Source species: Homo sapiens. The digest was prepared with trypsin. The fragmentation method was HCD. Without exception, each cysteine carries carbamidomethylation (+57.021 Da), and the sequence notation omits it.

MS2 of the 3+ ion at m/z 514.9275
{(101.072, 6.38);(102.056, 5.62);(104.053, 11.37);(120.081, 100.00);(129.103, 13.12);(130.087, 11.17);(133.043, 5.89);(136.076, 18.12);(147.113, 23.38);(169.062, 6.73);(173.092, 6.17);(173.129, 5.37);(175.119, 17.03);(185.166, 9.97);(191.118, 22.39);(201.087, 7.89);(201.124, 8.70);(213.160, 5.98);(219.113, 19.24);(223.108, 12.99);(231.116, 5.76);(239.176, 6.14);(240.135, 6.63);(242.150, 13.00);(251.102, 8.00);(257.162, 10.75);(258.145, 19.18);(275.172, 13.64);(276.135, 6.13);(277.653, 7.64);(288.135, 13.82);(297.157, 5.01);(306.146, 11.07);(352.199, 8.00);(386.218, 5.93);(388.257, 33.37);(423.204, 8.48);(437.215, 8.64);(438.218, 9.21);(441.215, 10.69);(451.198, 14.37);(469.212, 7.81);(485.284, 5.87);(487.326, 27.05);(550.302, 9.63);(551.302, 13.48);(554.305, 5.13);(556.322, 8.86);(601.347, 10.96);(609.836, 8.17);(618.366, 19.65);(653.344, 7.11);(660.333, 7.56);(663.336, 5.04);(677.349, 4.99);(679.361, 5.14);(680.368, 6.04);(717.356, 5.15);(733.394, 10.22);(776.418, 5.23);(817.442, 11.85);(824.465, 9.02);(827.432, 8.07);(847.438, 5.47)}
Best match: FASYINNDMVLQK
ID confidence: 99%
Calculated mass: 1541.7548 Da; Intensity explained: 64%; Bonds covered: 10 of 12; Taxon: Homo sapiens; Precursor neutral mass: 1541.761 Da; Residues whose order the peaks leave open: F1-A2, I5-N6
Peak identities:
{(101.072, 6.38) [imm(Q)];(102.056, 5.62) [?];(104.053, 11.37) [imm(M)];(120.081, 100.00) [imm(F)];(129.103, 13.12) [y1-H2O];(130.087, 11.17) [y1-NH3];(133.043, 5.89) [?];(136.076, 18.12) [imm(Y)];(147.113, 23.38) [y1];(169.062, 6.73) [?];(173.092, 6.17) [?];(173.129, 5.37) [?];(175.119, 17.03) [?];(185.166, 9.97) [int(VL-CO)];(191.118, 22.39) [a2];(201.087, 7.89) [?];(201.124, 8.70) [?];(213.160, 5.98) [int(VL)];(219.113, 19.24) [b2];(223.108, 12.99) [int(SY-CO)];(231.116, 5.76) [int(MV)];(239.176, 6.14) [?];(240.135, 6.63) [?];(242.150, 13.00) [int(LQ)];(251.102, 8.00) [int(SY)];(257.162, 10.75) [y2-H2O];(258.145, 19.18) [y2-NH3];(275.172, 13.64) [y2];(276.135, 6.13) [?];(277.653, 7.64) [?];(288.135, 13.82) [b3-H2O];(297.157, 5.01) [?];(306.146, 11.07) [b3];(352.199, 8.00) [?];(386.218, 5.93) [?];(388.257, 33.37) [y3];(423.204, 8.48) [?];(437.215, 8.64) [?];(438.218, 9.21) [?];(441.215, 10.69) [a4];(451.198, 14.37) [b4-H2O];(469.212, 7.81) [b4];(485.284, 5.87) [?];(487.326, 27.05) [y4];(550.302, 9.63) [?];(551.302, 13.48) [?];(554.305, 5.13) [?];(556.322, 8.86) [?];(601.347, 10.96) [?];(609.836, 8.17) [?];(618.366, 19.65) [y5];(653.344, 7.11) [?];(660.333, 7.56) [?];(663.336, 5.04) [?];(677.349, 4.99) [?];(679.361, 5.14) [?];(680.368, 6.04) [?];(717.356, 5.15) [?];(733.394, 10.22) [y6];(776.418, 5.23) [?];(817.442, 11.85) [?];(824.465, 9.02) [?];(827.432, 8.07) [?];(847.438, 5.47) [y7]}